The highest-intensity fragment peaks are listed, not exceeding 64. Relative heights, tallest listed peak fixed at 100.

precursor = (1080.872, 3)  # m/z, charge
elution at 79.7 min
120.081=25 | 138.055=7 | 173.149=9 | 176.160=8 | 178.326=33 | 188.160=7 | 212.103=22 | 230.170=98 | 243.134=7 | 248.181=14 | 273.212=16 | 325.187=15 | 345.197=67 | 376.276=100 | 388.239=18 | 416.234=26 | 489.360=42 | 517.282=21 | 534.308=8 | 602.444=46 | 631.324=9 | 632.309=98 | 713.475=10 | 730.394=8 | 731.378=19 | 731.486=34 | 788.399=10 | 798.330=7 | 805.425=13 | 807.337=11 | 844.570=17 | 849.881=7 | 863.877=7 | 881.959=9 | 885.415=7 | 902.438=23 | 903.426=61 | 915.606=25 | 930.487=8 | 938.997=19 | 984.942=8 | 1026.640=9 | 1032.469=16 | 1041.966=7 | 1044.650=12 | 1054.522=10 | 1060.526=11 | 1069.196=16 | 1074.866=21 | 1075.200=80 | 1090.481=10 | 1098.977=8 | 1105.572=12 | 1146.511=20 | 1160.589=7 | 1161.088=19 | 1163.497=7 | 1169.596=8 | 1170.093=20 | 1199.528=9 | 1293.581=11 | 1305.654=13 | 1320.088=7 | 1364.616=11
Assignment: (+229.16)-DATNVGDEGGFAPNILENS(+79.97)EALELVK(+229.16)
ID confidence: 80%
Not ruled out: (+229.16)-DATNVGDEGGFAPNILENS(+79.97)EALEVLK(+229.16) (5%)
The peaks leave doubt about the order of one residue pair.
Marked peaks, taking the likeliest candidate:
120.081=25 F immonium | 138.055=7 unassigned | 173.149=9 unassigned | 176.160=8 unassigned | 178.326=33 unassigned | 188.160=7 unassigned | 212.103=22 unassigned | 230.170=98 intact tag | 243.134=7 unassigned | 248.181=14 unassigned | 273.212=16 unassigned | 325.187=15 int(PNI) | 345.197=67 b1 | 376.276=100 y1 | 388.239=18 a2 | 416.234=26 b2 | 489.360=42 unassigned | 517.282=21 b3 | 534.308=8 unassigned | 602.444=46 unassigned | 631.324=9 b4 | 632.309=98 unassigned | 713.475=10 unassigned | 730.394=8 b5 | 731.378=19 unassigned | 731.486=34 unassigned | 788.399=10 unassigned | 798.330=7 unassigned | 805.425=13 unassigned | 807.337=11 unassigned | 844.570=17 unassigned | 849.881=7 unassigned | 863.877=7 unassigned | 881.959=9 y13-H2O²⁺ | 885.415=7 b7-NH3 | 902.438=23 b7 | 903.426=61 unassigned | 915.606=25 unassigned | 930.487=8 y14-H2O²⁺ | 938.997=19 unassigned | 984.942=8 unassigned | 1026.640=9 unassigned | 1032.469=16 unassigned | 1041.966=7 unassigned | 1044.650=12 unassigned | 1054.522=10 unassigned | 1060.526=11 unassigned | 1069.196=16 unassigned | 1074.866=21 precursor-H2O³⁺ | 1075.200=80 precursor-NH3³⁺ | 1090.481=10 unassigned | 1098.977=8 unassigned | 1105.572=12 y18²⁺ | 1146.511=20 unassigned | 1160.589=7 unassigned | 1161.088=19 y19-H2O²⁺ | 1163.497=7 unassigned | 1169.596=8 unassigned | 1170.093=20 y19²⁺ | 1199.528=9 unassigned | 1293.581=11 unassigned | 1305.654=13 y22²⁺ | 1320.088=7 unassigned | 1364.616=11 unassigned

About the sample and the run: The sample is from Mus musculus. Recorded for this sample: strain: C57BL/6J; material: quadriceps muscle; extract: TiO2 phosphopeptide enrichment (acetyl-lysine flow-through); sex: male; mixed groups: young, aged, aged + Corylin, pooled reference. Proteolysis was carried out with trypsin. Which instrument? Orbitrap Fusion Lumos.